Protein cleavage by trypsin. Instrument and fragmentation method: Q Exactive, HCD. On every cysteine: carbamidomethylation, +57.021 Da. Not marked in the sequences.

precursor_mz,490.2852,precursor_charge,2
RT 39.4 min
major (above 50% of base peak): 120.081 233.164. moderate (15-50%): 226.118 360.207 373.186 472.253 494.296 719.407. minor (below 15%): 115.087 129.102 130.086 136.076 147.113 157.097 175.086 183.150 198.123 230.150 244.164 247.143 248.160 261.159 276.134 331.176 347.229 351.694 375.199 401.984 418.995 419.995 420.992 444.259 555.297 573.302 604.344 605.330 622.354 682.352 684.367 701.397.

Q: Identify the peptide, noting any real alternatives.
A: FLPQFVTK (high, 99%)

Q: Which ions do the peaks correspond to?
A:
y(1): 147.11
y(2): 248.16
y(3): 347.23
y(4): 494.30
y(5): 622.35
y(6): 719.41
y(6)++: 360.21
b(2): 261.16
y(1)-H2O: 129.10
y(1)-NH3: 130.09
y(2)-H2O: 230.15
y(5)-H2O: 604.34
y(5)-NH3: 605.33
y(6)-H2O: 701.40
y(6)-NH3++: 351.69
a(2): 233.16
PQ-CO internal: 198.12
PQ internal: 226.12
FV internal: 247.14
QF internal: 276.13
PQF internal: 373.19
QFV internal: 375.20
PQFV internal: 472.25
PQFVT internal: 573.30
immonium F: 120.08

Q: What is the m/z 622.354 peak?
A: Ion: y(5). m/z: 622.354. Corresponds to the last 5 residues (QFVTK), charge 1+.

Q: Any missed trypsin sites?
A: Count: 0.